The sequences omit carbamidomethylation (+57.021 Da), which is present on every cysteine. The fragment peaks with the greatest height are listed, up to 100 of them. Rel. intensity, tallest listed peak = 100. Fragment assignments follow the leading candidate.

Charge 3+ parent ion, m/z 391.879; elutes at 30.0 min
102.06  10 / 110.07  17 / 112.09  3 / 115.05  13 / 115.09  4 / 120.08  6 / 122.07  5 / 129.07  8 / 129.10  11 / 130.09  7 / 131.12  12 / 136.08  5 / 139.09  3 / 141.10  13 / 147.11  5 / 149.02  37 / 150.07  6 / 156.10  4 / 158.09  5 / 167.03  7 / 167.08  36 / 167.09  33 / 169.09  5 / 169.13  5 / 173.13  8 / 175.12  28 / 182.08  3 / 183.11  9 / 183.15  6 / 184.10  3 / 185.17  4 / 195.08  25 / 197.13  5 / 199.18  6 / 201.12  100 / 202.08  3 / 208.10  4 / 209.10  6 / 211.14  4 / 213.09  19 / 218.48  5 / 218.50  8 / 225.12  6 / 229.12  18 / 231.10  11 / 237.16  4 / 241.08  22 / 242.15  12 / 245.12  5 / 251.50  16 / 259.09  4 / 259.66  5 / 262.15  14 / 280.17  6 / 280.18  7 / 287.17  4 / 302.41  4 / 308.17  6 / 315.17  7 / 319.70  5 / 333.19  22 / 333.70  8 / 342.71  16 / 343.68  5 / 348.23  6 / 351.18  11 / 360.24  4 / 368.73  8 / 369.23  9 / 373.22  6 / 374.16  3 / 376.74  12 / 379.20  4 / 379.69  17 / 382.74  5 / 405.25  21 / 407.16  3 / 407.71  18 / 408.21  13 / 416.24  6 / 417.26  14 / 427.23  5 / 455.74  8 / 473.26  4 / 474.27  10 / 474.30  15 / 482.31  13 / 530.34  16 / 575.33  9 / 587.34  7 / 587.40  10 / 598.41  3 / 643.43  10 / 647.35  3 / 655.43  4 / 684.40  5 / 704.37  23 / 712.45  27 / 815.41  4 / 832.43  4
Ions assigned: 175.12 (y1+) | 262.15 (y2+) | 333.19 (y3+) | 575.33 (y4+) | 704.37 (y5+) | 832.43 (y6+) | 473.26 (y7++) | 229.12 (b2+) | 158.09 (y1-NH3+) | 245.12 (y2-NH3+) | 343.68 (y5-H2O++) | 815.41 (y6-NH3+) | 407.71 (y6-H2O++) | 408.21 (y6-NH3++) | 201.12 (a2+) | 102.06 (immonium E) | 112.09 (immonium R-NH3)
Candidates:
- DLLQEK[+114.0429]ASR, secure
Modified residues: a diglycine remnant of ubiquitin on K6; Chemical formula: C48H84N16O18; Theoretical neutral mass: 1172.6149 Da; Explained intensity: 27%; Backbone bonds with an ion: 7 of 8; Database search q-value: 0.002; Residues whose order the peaks leave open: D1-L2

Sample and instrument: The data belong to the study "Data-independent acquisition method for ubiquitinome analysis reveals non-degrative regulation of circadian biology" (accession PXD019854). The sample material stems from Homo sapiens. Sample details: strain: U2OS; material: cells; treatment: MG132 (proteasome inhibitor); dose: 10 µM; time: 4 h; medium: DMEM with 10% fetal bovine serum; extract: diGly (K-ε-GG) antibody enrichment; fraction: pool P1. The protein sample was treated with trypsin for digestion. MS instrument: Q Exactive | fragmentation: HCD.